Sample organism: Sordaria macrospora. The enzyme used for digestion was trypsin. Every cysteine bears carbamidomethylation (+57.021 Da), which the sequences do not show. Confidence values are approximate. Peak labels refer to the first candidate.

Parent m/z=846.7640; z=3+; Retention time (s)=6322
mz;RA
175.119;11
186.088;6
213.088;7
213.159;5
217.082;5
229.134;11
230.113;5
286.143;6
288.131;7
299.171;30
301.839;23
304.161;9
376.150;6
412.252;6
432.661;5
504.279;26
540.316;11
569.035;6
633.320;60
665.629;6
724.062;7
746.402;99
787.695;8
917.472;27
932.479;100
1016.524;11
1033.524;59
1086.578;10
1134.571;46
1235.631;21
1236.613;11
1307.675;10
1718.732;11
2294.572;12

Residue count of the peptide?
Residues: 22.

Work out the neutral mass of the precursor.
Neutral mass = 3 × (m/z − 1.00728) = 2537.270 Da.

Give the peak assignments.
y1 (175.12), GQ internal (186.09), SE internal (217.08), b3 (299.17), y2 (304.16), b4 (412.25), y4 (504.28), b5 (540.32), y5 (633.32), y6 (746.40), b8 (917.47), y7 (932.48), b9 (1016.52), y8 (1033.52), y9 (1134.57), y10 (1235.63)

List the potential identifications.
IGQIQETFVSEATTTWLESLER 99%

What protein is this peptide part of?
BAR domain-containing protein (SMACR_03143, A0A8S9A293), residues 108 to 129.